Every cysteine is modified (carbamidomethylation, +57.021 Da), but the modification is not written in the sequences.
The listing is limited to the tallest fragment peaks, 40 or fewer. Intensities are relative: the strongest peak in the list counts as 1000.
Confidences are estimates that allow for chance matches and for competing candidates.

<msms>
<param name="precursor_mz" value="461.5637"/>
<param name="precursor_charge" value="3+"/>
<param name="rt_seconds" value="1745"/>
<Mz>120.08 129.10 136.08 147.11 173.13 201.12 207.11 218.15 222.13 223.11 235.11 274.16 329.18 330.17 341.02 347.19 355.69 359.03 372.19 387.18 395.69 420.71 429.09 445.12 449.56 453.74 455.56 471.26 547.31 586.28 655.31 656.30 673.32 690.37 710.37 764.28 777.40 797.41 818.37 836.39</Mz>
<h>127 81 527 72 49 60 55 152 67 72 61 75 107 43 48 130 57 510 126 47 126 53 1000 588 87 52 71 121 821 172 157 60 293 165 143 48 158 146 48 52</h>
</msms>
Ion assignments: [(129.10, "y1-18"), (136.08, "immonium Y"), (147.11, "y1"), (201.12, "y2-17"), (218.15, "y2"), (274.16, "y5^2"), (329.18, "y3-18"), (330.17, "y3-17"), (347.19, "y3"), (355.69, "y6^2"), (372.19, "b3"), (455.56, "precursor-18^3"), (471.26, "b4"), (547.31, "y5"), (586.28, "b5"), (655.31, "b6-18"), (673.32, "b6"), (710.37, "y6"), (797.41, "y7"), (818.37, "b7-18")]
Top candidate: KDQVDSYSLEAK
Probability correct: 99%
Formula: C59H95N15O23; Theoretical neutral mass: 1381.6725 Da; Mass error: -2.3 ppm; Explained intensity: 50%; Bond coverage: 8 of 11; Taxon: Homo sapiens; Precursor neutral mass: 1381.669 Da

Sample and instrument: Origin (species): Homo sapiens. Fragmentation used: HCD.